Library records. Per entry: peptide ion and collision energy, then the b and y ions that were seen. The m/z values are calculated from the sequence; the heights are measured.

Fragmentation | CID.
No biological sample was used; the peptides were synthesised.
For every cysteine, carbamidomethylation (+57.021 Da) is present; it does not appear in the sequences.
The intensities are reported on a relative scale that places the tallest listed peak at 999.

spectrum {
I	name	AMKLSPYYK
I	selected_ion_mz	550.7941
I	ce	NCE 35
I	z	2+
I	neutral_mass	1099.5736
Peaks
[203.085, 30][b2] [310.176, 90][y2] [329.166, 20][y5^2] [331.180, 50][b3] [444.264, 330][b4] [449.755, 999][y7^2] [473.239, 30][y3] [477.741, 20][b8^2]
[515.276, 200][y8^2] [531.296, 110][b5] [570.292, 190][y4] [657.324, 639][y5] [770.408, 779][y6] [791.412, 60][b7] [898.503, 280][y7] [954.475, 110][b8]
}

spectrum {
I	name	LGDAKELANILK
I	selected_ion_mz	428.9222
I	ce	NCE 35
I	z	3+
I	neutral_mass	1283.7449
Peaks
[171.113, 30][b2] [260.197, 20][y2] [286.140, 20][b3] [357.177, 10][b4] [364.203, 20][b7^2] [373.281, 20][y3] [399.721, 20][b8^2] [400.747, 20][y7^2]
[456.743, 10][b9^2] [464.795, 20][y8^2] [487.324, 50][y4] [500.314, 110][y9^2] [513.285, 20][b10^2] [558.361, 480][y5] [569.827, 10][b11^2] [586.338, 999][y11^2]
[614.314, 20][b6] [671.445, 20][y6] [800.488, 10][y7]
}

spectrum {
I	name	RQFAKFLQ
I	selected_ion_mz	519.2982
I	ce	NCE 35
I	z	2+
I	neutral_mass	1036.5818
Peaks
[147.076, 50][y1] [260.160, 250][y2] [268.166, 20][y4^2] [285.167, 60][b2] [316.187, 20][b5^2] [389.722, 220][b6^2] [407.229, 90][y3] [432.235, 999][b3]
[441.248, 20][y7^2] [446.264, 719][b7^2] [503.272, 400][b4] [535.324, 70][y4] [606.361, 40][y5] [631.367, 779][b5] [753.429, 30][y6] [778.436, 410][b6]
[881.488, 30][y7] [891.520, 769][b7]
}

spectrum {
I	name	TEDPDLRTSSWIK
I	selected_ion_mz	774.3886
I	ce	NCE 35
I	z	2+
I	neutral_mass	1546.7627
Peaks
[260.197, 20][y2] [346.124, 30][b3] [446.276, 10][y3] [495.790, 320][y8^2] [558.204, 20][b5] [601.830, 999][y10^2] [644.794, 20][b11^2] [659.344, 230][y11^2]
[701.336, 10][b12^2] [721.388, 20][y6] [827.389, 20][b7] [877.489, 10][y7] [990.573, 110][y8] [1015.469, 10][b9] [1102.501, 10][b10] [1202.653, 20][y10]
[1288.580, 70][b11] [1317.680, 10][y11] [1401.664, 80][b12]
}

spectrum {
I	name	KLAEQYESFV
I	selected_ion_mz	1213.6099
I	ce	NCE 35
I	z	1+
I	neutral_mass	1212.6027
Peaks
[442.266, 30][b4] [570.325, 40][b5] [733.388, 130][b6] [772.351, 20][y6] [862.430, 350][b7] [949.463, 310][b8] [1085.515, 20][y9] [1096.531, 999][b9]
}

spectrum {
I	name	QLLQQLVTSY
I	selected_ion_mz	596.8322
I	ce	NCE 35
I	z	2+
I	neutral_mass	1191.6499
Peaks
[182.081, 100][y1] [269.113, 200][y2] [355.234, 30][b3] [370.161, 609][y3] [469.229, 230][y4] [483.293, 80][b4] [582.313, 130][y5] [611.351, 60][b5]
[710.372, 50][y6] [724.435, 240][b6] [823.504, 999][b7] [838.430, 50][y7] [924.551, 370][b8] [1011.583, 150][b9]
}

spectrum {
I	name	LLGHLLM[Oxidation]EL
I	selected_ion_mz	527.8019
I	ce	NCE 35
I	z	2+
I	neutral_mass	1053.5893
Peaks
[211.132, 30][b4^2] [227.175, 100][b2] [261.145, 100][y2] [284.197, 30][b3] [397.733, 110][b7^2] [408.180, 200][y3] [414.718, 100][y7^2] [421.256, 60][b4]
[462.255, 999][b8^2] [471.260, 160][y8^2] [521.264, 50][y4] [534.340, 30][b5] [634.348, 30][y5] [647.424, 240][b6] [794.459, 420][b7] [828.428, 310][y7]
[923.502, 260][b8] [941.512, 60][y8]
}

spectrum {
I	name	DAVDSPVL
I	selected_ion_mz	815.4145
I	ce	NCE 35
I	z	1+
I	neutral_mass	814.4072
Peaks
[286.140, 30][b3] [328.223, 809][y3] [401.167, 10][b4] [415.255, 220][y4] [488.199, 380][b5] [530.282, 210][y5] [585.251, 180][b6] [629.350, 100][y6]
[684.320, 999][b7] [700.388, 30][y7]
}

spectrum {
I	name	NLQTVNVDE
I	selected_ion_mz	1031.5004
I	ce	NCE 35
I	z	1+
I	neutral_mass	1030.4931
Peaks
[356.193, 50][b3] [457.241, 50][b4] [476.199, 50][y4] [556.309, 190][b5] [575.267, 40][y5] [670.352, 90][b6] [676.315, 130][y6] [769.420, 999][b7]
[804.373, 110][y7] [884.447, 230][b8] [917.457, 20][y8]
}

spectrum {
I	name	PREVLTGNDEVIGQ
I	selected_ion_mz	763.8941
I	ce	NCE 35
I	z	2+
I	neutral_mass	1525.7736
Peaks
[254.161, 23][b2] [317.182, 91][y3] [383.204, 45][b3] [416.250, 45][y4] [434.238, 11][b8^2] [482.272, 114][b4] [491.751, 34][b9^2] [545.293, 57][y5]
[556.273, 159][b10^2] [595.356, 204][b5] [605.807, 613][b11^2] [660.320, 45][y6] [662.349, 272][b12^2] [690.859, 999][b13^2] [696.404, 182][b6] [753.425, 23][b7]
[831.384, 79][y8] [867.468, 57][b8] [932.432, 102][y9] [982.495, 102][b9] [1045.516, 45][y10] [1111.538, 102][b10] [1144.584, 11][y11] [1210.606, 465][b11]
[1323.690, 159][b12] [1380.712, 227][b13]
}

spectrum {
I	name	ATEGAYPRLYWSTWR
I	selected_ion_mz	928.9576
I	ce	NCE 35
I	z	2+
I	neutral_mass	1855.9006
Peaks
[361.198, 10][y2] [430.193, 10][b5] [462.246, 20][y3] [549.278, 60][y4] [632.833, 50][y9^2] [654.822, 20][b11^2] [714.365, 40][y10^2] [735.357, 70][y5]
[749.883, 20][y11^2] [778.394, 999][y12^2] [842.915, 60][y13^2] [846.410, 50][b8] [893.439, 30][y14^2] [898.421, 210][y6] [959.495, 10][b9] [1011.505, 110][y7]
[1122.558, 70][b10] [1264.659, 30][y9] [1308.637, 70][b11] [1395.669, 50][b12] [1496.717, 70][b13] [1682.796, 90][b14]
}

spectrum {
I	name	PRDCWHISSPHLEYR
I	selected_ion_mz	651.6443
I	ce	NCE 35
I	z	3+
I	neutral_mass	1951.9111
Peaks
[234.116, 30][y3^2] [254.161, 40][b2] [338.182, 500][y2] [358.153, 30][b5^2] [359.188, 100][y5^2] [369.188, 100][b3] [407.714, 210][y6^2] [426.682, 869][b6^2]
[451.230, 50][y7^2] [467.225, 100][y3] [483.224, 380][b7^2] [494.746, 70][y8^2] [526.740, 300][b8^2] [529.219, 80][b4] [551.288, 180][y9^2] [570.256, 250][b9^2]
[580.309, 250][y4] [618.783, 90][b10^2] [619.817, 320][y10^2] [687.312, 190][b11^2] [712.857, 40][y11^2] [715.298, 210][b5] [717.368, 160][y5] [743.854, 90][b12^2]
[792.872, 100][y12^2] [808.375, 929][b13^2] [814.421, 719][y6] [850.386, 110][y13^2] [852.357, 430][b6] [889.907, 40][b14^2] [901.453, 340][y7] [928.436, 20][y14^2]
[965.441, 80][b7] [988.485, 999][y8] [1052.473, 20][b8] [1101.569, 220][y9] [1139.505, 40][b9] [1238.628, 20][y10]
}